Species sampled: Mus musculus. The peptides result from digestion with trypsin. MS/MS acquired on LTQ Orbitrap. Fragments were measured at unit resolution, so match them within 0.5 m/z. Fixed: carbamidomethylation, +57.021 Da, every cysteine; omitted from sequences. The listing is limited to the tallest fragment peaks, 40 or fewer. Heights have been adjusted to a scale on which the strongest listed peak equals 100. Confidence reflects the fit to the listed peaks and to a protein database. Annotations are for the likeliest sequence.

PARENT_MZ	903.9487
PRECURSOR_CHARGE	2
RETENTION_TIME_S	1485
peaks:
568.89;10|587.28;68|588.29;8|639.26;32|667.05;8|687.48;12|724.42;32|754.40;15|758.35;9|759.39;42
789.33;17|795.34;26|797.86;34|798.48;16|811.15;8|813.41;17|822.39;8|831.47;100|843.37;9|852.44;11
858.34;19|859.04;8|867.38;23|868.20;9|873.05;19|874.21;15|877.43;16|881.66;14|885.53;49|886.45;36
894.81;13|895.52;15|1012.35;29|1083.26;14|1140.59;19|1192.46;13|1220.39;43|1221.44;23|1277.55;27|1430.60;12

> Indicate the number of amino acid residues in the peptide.
It contains 15 residues.

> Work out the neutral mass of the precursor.
By the relation M = (m/z − 1.00728) × 2, M is 1805.883 Da.

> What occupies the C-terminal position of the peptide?
Arginine (R).

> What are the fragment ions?
- y5, 587.28
- y6, 724.42
- y7, 852.44
- y8, 1012.35
- y9, 1140.59
- y10, 1277.55
- y12²⁺, 754.40
- y13²⁺, 797.86
- b6, 667.05
- b7, 795.34
- b9, 1083.26
- b10, 1220.39
- b12, 1430.60
- a10, 1192.46
- y10²⁺ or a6, 639.26
- parent-H2O²⁺, 894.81
- y5+i, 588.29
- b10+i, 1221.44

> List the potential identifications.
1. LVSTEHQCQHPLTTR (99%)

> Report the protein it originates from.
Latent-transforming growth factor beta-binding protein 3 (Ltbp3, Q61810), residues 405 to 419; it is shared, with other genes numbering 1.

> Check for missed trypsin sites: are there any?
Count: 0.

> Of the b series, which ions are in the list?
b6, b7, b9, b10 and b12.